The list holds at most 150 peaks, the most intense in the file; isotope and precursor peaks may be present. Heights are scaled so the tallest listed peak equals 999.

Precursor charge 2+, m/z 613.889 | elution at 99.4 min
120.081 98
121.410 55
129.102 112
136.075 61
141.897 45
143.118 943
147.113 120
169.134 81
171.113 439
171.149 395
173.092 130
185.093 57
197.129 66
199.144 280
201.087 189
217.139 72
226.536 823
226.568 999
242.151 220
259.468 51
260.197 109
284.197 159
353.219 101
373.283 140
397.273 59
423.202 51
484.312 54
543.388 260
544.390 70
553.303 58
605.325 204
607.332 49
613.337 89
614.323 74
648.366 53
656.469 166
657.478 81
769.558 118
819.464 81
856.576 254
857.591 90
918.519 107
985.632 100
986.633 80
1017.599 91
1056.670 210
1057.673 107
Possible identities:
- GIAESILGIILK - very strong
Calculated monoisotopic mass: 1225.7646 Da
Matched intensity: 50%
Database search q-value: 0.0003
Species: Fervidobacterium changbaicum
Neutral mass: 1225.763 Da
Stretches of unproven order: G1-I2, G8-I9
Annotation:
147.113	y1
260.197	y2
373.283	y3
543.388	y5
656.469	y6
769.558	y7
856.576	y8
985.632	y9
1056.670	y10
171.113	b2
242.151	b3
129.102	y1-H2O
484.312	y9-H2O++
553.303	b6-H2O
143.118	a2
173.092	AE-CO internal
201.087	AE internal
284.197	ILG internal
544.390	y5 isotope
657.478	y6 isotope
986.633	y9 isotope
1057.673	y10 isotope

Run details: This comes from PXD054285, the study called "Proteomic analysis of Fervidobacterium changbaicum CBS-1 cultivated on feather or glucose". The biological source of the sample is Fervidobacterium changbaicum. The proteins had been digested by trypsin. Acquisition was done on Orbitrap Exploris 480.